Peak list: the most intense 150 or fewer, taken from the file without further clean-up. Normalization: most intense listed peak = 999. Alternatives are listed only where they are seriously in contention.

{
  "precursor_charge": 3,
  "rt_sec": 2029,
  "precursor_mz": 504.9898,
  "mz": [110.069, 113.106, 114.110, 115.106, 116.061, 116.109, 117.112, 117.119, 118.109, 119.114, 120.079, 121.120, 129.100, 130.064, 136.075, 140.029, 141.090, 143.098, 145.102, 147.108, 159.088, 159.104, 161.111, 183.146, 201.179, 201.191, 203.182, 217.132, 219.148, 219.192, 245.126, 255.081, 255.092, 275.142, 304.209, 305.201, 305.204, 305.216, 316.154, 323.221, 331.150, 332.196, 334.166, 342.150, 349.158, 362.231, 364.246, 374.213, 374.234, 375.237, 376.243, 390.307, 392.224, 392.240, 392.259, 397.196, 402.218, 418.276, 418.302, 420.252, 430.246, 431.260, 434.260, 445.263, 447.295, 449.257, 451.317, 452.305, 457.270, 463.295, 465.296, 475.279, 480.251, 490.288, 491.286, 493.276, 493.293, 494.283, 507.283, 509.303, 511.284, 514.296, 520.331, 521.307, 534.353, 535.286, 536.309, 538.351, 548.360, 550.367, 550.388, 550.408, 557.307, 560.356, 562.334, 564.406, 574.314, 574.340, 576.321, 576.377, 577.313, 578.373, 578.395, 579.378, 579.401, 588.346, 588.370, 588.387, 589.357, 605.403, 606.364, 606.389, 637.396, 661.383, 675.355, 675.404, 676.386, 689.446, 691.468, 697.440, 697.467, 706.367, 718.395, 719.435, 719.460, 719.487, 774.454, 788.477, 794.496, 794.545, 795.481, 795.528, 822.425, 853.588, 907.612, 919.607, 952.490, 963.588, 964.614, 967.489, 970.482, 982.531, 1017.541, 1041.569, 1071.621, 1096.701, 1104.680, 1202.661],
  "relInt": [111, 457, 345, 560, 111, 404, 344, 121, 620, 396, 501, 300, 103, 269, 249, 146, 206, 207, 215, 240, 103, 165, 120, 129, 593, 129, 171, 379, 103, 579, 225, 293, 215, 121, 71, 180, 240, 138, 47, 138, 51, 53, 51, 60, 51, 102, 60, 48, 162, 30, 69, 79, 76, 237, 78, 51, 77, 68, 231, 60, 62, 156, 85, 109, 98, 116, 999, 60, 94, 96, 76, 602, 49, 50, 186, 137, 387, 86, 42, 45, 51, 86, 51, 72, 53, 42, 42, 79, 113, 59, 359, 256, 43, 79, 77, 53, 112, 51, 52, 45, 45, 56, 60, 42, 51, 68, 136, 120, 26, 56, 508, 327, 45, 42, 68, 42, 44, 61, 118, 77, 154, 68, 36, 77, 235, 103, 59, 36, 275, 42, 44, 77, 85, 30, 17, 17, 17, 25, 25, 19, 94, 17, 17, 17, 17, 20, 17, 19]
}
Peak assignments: y1 +K(itraq8) at 451.317; y2 +V at 550.388; y3 +F at 697.467; y4 +P at 794.496; b1 +(itraq8)-S at 392.240; b2 +T at 493.293; b4 +LL at 719.460; b6 +PF at 963.588; y7-17 at 1104.680; b2-18 at 475.279; b3-18 at 588.370; a1 at 364.246; a2 at 465.296; a3 at 578.373; a4 at 691.468; reporter at 113.106; reporter at 114.110; reporter at 115.106; reporter at 116.109; reporter at 117.112; reporter at 117.119; reporter at 118.109; reporter at 119.114; reporter at 121.120; a3 isotope at 579.378
Sequence: (itraq8)-STLLPFVK(itraq8) 99%
Monoisotopic mass: 1511.9537 Da
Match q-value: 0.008

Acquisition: Origin (species): Arachis hypogaea. Experimental condition: run type: fraction series; material: shell; extract: high-pH reversed-phase peptide fraction; itraq channels: mixed treatment conditions. The digestion used trypsin. Note that the instrument was TripleTOF 5600.